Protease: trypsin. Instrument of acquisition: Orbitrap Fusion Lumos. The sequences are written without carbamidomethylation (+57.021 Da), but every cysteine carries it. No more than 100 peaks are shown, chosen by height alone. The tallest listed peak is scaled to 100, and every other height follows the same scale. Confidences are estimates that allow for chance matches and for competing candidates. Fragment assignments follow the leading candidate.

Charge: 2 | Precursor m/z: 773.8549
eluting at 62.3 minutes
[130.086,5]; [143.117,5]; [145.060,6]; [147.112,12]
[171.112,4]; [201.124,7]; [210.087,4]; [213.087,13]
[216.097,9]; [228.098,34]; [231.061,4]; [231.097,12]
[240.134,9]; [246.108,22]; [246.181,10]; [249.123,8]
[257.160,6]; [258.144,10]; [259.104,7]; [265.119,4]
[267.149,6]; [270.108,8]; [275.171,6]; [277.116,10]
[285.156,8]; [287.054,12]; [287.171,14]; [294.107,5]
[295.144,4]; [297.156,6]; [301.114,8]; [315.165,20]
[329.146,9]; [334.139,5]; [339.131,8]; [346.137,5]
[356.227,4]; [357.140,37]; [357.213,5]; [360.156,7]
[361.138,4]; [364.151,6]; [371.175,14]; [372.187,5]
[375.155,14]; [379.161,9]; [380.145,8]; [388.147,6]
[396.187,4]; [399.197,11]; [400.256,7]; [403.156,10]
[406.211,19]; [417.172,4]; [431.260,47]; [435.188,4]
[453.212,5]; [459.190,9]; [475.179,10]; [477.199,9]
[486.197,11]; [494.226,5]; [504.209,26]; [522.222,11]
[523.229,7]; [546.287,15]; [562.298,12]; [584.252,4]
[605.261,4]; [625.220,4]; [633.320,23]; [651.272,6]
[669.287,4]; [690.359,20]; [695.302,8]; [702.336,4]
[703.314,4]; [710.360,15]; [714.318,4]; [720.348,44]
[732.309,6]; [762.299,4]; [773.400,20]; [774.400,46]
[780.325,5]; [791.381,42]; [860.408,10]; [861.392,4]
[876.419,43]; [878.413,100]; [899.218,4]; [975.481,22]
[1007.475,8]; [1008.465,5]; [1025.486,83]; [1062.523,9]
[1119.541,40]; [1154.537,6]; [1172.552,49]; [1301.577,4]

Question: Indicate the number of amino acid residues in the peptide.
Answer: The peptide is 15 residues long.

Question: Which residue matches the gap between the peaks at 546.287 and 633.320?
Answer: The separation is 87.033, consistent with serine (S) at residue mass 87.032.

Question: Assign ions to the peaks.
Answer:
  147.11 y1+ +K
  246.18 y2+ +V
  431.26 y4+ +GQ
  546.29 y5+ +D
  633.32 y6+ +S
  720.35 y7+ +S
  791.38 y8+ +A
  878.41 y9+ +S
  1025.49 y10+ +F
  1172.55 y11+ +F
  145.06 b2+ +SG
  246.11 b3+ +T
  375.16 b4+ +E
  522.22 b5+ +F
  669.29 b6+ +F
  130.09 y1-NH3+
  356.23 y3-H2O+
  357.21 y3-NH3+
  702.34 y7-H2O+
  860.41 y9-H2O+
  861.39 y9-NH3+
  1007.48 y10-H2O+
  1008.47 y10-NH3+
  1154.54 y11-H2O+
  228.10 b3-H2O+
  357.14 b4-H2O+
  504.21 b5-H2O+
  651.27 b6-H2O+
  494.23 a5+
  213.09 internal TE-H2O
  231.10 internal TE
  249.12 internal EF-CO
  267.15 internal FF-CO
  277.12 internal EF
  285.16 internal GQV
  295.14 internal FF
  301.11 internal DGQ
  388.15 internal SDGQ
  435.19 internal GTEF
  453.21 internal FFSA
  523.23 b5+ isotope

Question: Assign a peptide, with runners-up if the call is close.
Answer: SGTEFFSASSDGQVK [firm]

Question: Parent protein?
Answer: Dynein intermediate chain 3, ciliary (g.16401, A0A1B6H019, Cuerna arida), residues 275 to 289 (other genes whose proteins hold it: 1).

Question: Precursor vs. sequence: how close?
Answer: m/z (calc) = 773.8546; error = +0.3 ppm.